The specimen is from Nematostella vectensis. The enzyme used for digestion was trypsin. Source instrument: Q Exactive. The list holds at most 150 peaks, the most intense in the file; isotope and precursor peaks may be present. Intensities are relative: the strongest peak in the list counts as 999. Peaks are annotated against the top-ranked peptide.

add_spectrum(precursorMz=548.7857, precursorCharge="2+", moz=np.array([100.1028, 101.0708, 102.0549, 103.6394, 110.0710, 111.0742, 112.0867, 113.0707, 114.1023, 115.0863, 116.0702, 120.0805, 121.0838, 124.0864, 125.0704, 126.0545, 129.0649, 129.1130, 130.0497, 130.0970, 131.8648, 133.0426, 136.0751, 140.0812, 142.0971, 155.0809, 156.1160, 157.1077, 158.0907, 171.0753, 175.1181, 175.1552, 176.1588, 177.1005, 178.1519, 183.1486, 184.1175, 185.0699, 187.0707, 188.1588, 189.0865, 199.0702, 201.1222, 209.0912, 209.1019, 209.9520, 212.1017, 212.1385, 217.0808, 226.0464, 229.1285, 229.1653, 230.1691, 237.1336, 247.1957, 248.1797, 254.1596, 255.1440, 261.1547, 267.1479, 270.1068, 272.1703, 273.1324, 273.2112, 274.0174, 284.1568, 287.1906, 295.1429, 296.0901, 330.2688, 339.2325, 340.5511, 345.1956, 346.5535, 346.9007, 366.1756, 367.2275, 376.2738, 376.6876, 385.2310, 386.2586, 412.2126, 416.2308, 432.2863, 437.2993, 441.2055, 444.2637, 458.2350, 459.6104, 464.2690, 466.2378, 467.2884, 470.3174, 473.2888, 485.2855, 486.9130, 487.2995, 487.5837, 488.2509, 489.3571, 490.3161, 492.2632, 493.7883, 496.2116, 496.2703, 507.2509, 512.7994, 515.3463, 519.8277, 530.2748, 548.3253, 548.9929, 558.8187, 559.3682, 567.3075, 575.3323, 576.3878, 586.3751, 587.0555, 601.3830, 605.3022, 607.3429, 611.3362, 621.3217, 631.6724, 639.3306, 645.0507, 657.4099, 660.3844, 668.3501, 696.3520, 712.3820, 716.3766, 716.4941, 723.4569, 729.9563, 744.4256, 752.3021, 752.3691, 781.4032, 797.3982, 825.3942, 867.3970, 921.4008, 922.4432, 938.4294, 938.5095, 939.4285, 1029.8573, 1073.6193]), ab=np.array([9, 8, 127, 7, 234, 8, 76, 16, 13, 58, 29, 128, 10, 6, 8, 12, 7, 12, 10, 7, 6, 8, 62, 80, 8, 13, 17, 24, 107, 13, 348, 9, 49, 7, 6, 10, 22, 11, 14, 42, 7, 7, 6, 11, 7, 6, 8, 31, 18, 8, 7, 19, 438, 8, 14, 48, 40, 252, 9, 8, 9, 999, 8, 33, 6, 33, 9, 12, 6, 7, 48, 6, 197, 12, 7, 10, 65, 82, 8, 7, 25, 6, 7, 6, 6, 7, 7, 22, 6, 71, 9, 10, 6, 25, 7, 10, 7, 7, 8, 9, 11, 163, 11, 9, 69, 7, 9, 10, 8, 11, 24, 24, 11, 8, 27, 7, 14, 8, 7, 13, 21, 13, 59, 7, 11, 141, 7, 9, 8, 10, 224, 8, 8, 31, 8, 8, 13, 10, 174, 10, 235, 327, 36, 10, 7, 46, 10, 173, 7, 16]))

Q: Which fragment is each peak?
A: 175.1181 y1, 272.1703 y2, 458.2350 y4, 605.3022 y5, 752.3691 y6, 376.6876 y6++, 345.1956 b1, 492.2632 b2, 639.3306 b3, 696.3520 b4, 825.3942 b5, 922.4432 b6, 157.1077 y1-H2O, 158.0907 y1-NH3, 254.1596 y2-H2O, 255.1440 y2-NH3, 441.2055 y4-NH3, 621.3217 b3-H2O, 464.2690 a2, 611.3362 a3, 797.3982 a5, 187.0707 GE internal, 267.1479 FF-CO internal, 295.1429 FF internal, 102.0549 imm(E), 112.0867 imm(R-NH3), 120.0805 imm(F), 129.1130 imm(R), 230.1691 whole tag, 121.0838 imm(F) isotope

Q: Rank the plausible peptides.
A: [+229.1629]-DFFGEPR
Match confidence: high

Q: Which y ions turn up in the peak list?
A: y1, y2, y4, y5 and y6.

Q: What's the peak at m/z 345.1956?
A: The peak at m/z 345.1956 is assigned to b1, which represents the first residue (D), charge 1+.

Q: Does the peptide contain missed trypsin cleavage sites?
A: Count: 0.